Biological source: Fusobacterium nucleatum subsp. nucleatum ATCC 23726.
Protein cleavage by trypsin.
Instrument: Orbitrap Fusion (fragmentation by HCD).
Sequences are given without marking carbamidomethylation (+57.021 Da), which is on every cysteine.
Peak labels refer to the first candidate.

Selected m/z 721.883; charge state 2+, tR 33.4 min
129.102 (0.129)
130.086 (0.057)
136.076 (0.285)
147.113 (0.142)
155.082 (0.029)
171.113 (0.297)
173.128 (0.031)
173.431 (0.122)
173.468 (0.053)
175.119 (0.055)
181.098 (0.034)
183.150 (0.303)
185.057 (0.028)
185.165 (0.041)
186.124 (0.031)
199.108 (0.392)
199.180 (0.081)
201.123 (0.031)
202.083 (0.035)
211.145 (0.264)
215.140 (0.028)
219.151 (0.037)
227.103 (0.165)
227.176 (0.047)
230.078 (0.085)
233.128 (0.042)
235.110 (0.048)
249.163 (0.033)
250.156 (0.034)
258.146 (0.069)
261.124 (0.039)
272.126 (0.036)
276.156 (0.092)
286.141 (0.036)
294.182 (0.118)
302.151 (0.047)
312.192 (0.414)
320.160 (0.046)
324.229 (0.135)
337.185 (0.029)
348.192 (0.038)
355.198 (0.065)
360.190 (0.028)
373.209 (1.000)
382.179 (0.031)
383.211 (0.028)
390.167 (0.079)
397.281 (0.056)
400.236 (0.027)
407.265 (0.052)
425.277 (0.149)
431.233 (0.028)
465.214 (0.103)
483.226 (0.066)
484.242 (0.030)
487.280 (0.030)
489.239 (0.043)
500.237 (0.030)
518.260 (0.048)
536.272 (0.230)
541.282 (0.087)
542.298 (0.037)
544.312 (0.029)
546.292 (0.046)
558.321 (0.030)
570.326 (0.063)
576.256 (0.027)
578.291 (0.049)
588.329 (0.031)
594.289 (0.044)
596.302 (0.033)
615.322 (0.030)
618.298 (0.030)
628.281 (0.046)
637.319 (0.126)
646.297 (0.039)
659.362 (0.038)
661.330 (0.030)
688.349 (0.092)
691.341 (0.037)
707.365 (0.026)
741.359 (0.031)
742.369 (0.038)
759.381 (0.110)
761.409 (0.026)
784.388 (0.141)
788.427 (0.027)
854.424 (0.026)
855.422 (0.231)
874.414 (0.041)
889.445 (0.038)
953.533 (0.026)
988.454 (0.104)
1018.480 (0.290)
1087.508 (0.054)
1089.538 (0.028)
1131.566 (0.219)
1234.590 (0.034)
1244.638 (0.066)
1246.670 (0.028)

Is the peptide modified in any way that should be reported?
No, there is none to report.

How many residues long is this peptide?
Its length is 12 residues.

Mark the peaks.
147.113 y1+, 276.156 y2+, 373.209 y3+, 536.272 y4+, 637.319 y5+, 784.388 y6+, 855.422 y7+, 1018.480 y8+, 1131.566 y9+, 199.108 b2+, 312.192 b3+, 425.277 b4+, 129.102 y1-H2O+, 130.086 y1-NH3+, 258.146 y2-H2O+, 355.198 y3-H2O+, 518.260 y4-H2O+, 181.098 b2-H2O+, 294.182 b3-H2O+, 407.265 b4-H2O+, 570.326 b5-H2O+, 788.427 b7-H2O+, 171.113 a2+, 397.281 a4+, 183.150 int PI-CO, 199.180 int IL-CO, 211.145 int PI, 227.103 int PE, 227.176 int IL, 233.128 int YP-CO, 235.110 int YA, 261.124 int YP, 302.151 int AFT-H2O, 320.160 int AFT, 324.229 int PIL, 348.192 int LYA, 382.179 int YAF, 390.167 int YPE, 483.226 int YAFT, 136.076 immonium Y

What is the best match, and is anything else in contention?
TPILYAFTYPEK
Estimated confidence: 99%

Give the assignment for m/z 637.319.
For m/z 637.319, the assignment is y5+: the last 5 residues (TYPEK), charge 1+.

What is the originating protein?
1-deoxy-D-xylulose 5-phosphate reductoisomerase (dxr, Q8R622), residues 266 to 277.

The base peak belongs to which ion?
The peak at m/z 373.209 comes from y3+, that is, the last 3 residues (PEK), charge 1+.